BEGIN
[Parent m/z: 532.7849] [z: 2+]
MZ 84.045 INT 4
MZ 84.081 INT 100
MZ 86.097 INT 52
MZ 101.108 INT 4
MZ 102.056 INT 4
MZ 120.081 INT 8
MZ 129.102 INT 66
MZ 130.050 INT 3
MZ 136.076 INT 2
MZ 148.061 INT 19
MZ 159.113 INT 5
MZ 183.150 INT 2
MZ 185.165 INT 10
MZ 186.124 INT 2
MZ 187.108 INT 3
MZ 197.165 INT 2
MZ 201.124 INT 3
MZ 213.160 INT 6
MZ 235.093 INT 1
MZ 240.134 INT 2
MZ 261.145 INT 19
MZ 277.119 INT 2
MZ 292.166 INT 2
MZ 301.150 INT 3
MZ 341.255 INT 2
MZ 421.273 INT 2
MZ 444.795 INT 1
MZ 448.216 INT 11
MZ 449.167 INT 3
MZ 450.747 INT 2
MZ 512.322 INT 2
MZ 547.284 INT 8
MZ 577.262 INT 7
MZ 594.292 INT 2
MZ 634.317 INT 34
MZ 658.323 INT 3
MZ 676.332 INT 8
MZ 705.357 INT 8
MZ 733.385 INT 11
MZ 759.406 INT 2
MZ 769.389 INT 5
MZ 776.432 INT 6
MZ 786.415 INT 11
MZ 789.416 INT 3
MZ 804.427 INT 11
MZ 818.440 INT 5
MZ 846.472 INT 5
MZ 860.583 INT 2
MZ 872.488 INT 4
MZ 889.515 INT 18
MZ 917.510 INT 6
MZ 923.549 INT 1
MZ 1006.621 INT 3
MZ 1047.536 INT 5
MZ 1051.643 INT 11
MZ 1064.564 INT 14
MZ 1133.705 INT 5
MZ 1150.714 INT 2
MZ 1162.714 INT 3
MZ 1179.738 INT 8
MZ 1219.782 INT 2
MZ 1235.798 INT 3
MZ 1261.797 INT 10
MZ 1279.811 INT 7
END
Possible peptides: {"KGDFEKVLE": "99%"}
PTMs: none; Elemental formula: C48H77N11O16; Mass error: +0.3 ppm; Cleavages seen: 7 of 8; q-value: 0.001; Organism: Homo sapiens; Observed mass: 1063.555 Da; Peptide ends: one end was not made by the enzyme; Order not shown by the fragments: K1-G2
Ions assigned: immonium E-H2O = 84.045 | immonium K-NH3 = 84.081 | immonium L/I = 86.097 | a1 = 101.108 | immonium E = 102.056 | immonium F = 120.081 | y1-H2O = 130.050 | y1 = 148.061 | b2 = 186.124 | y2 = 261.145 | b3 = 301.150 | internal KVL = 341.255 | b4 = 448.216 | internal GDFE = 449.167 | b8-NH3 2+ = 450.747 | b5 = 577.262 | b6 = 705.357 | a7 = 776.432 | b7-H2O = 786.415 | b7 = 804.427 | a8 = 889.515 | b8 = 917.510 | p = 1064.564

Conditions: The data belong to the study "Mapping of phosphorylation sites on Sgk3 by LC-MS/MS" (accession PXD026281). Organism(s): Homo sapiens. Sample conditions: strain: HEK 293T cells (expression host); material: purified recombinant Sgk3 protein; extract: GluC digest. The protein sample was treated with Glu-C for digestion. Measured on Q Exactive. The peak lists were processed by MaxQuant, which moves fragments of known charge to their 1+ m/z.